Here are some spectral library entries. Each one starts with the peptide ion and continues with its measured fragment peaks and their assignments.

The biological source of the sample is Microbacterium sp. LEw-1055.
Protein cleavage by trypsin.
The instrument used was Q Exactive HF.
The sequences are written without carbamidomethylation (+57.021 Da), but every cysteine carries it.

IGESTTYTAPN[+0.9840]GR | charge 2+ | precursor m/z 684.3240
peak(102.0554, 176) Imm-E | peak(129.1024, 246) |
peak(171.1120, 479) b2 | peak(175.1186, 262) y1 |
peak(182.4038, 141) | peak(214.2379, 154) |
peak(232.1403, 999) y2 | peak(347.1641, 180) y3 |
peak(359.0267, 458) | peak(444.2176, 215) y4 |
peak(616.3006, 196) y6
Conf.: 99%